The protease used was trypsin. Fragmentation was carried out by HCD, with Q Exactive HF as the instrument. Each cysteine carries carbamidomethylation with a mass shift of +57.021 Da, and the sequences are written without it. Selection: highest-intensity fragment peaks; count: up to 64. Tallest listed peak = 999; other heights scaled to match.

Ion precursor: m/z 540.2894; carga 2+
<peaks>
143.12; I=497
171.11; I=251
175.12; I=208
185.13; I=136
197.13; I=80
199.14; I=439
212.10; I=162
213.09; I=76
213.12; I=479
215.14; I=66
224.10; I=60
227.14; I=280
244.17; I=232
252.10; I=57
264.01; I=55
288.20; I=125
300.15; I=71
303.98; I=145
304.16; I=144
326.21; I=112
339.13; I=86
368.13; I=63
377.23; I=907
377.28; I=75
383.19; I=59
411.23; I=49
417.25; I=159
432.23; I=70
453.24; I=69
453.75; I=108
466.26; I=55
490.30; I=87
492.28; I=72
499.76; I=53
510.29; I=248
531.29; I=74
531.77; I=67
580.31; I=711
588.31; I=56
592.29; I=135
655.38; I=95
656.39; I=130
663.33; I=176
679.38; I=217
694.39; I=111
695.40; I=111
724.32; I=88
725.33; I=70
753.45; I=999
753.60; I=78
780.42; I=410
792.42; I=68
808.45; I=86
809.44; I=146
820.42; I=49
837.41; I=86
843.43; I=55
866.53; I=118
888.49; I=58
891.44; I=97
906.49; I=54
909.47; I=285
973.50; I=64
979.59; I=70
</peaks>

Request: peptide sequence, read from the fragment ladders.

The neutral mass of the precursor (m/z 540.2894, 2+) is 1078.564 Da.

y ions: C-terminus first, starting mass water plus a proton (19.018):
y1 175.12: +156.10 = R
y2 304.16: +129.04 = E
y3 417.25: +113.09 = L/I
y4 580.31: +163.06 = Y
y5 679.38: +99.07 = V
y6 780.42: +101.04 = T
y7 909.47: +129.05 = E
Spacing between the final y ion and MH+: 170.10 = a gap that fits A + V, or G + L/I (order open)

The b series is read from the N-terminus and starts from a proton (1.007):
b2 171.11: +170.10 = a gap that fits A + V, or G + L/I (order open)
b3 300.15: +129.04 = E
b 663.33: +363.18 = an unassigned stretch
End of the b ladder to MH+ - H2O: 398.23 = an unassigned stretch

So far the sequence reads [gap 170.10]ETVYLER, with masses in place of the unread parts. L stands for leucine or isoleucine, which have the same mass.

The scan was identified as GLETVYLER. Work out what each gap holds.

The gap of 170.10 is GL, calculated 170.106.
The whole peptide comes to 1078.566 Da, against 1078.564 measured.

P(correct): 99%
Labelled peaks: y4 = 580.31, a2 = 143.12, y6 = 780.42, y7 = 909.47, b2 = 171.11, y5 = 679.38, y1 = 175.12, b6 = 663.33, y3 = 417.25, y2 = 304.16, parent-H2O(2+) = 531.29, b3 = 300.15, parent-NH3(2+) = 531.77, b4-H2O = 383.19